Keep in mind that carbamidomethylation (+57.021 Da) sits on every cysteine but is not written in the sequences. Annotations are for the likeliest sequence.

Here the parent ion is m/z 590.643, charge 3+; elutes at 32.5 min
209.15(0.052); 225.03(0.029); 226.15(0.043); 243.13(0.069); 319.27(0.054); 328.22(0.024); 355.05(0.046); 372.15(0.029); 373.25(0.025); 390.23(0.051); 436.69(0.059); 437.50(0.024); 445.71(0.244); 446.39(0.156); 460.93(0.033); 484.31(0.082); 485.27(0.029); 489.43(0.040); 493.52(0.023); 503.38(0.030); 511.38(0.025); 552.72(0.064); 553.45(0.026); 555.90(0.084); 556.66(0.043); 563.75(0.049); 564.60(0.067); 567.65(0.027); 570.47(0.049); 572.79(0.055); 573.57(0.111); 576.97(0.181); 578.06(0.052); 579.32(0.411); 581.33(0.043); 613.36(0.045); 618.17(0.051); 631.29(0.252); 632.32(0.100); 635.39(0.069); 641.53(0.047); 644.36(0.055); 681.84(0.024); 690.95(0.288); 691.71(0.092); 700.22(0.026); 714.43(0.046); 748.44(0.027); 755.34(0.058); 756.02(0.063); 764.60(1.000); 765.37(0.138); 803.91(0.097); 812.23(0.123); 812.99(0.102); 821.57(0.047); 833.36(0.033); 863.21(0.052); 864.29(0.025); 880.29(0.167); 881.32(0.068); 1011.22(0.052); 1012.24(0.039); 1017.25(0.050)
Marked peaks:
* 631.29 = y5+
* 445.71 = y7++
* 503.38 = y8++
* 576.97 = y9++
* 690.95 = y11++
* 764.60 = y12++
* 243.13 = b2+
* 390.23 = b3+
* 618.17 = b5+
* 880.29 = b7+
* 812.23 = b13++
* 372.15 = b3-H2O+
* 632.32 = y5+ M+1
* 881.32 = b7+ M+1
Top hit: NKFVEFDMKPVCKK (very high)
Molecular formula: C80H128N20O21S2; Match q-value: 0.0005; Protein match: LIM and senescent cell antigen-like-containing domain protein 1 (LIMS1, P48059); Protein's organism: Homo sapiens; Order not shown by the fragments: N1-K2, V4-E5, M8-K9, P10-K13

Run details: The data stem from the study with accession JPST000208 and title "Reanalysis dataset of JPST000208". This sample is of Homo sapiens origin. Experimental condition: material: cultured cells; health: colorectal cancer; mixed cell lines: SW480 (non-metastatic) and SW620 (metastatic). Protease: trypsin. Run on LTQ Orbitrap Velos. Fragment masses are of low resolution, good to about 0.5 m/z.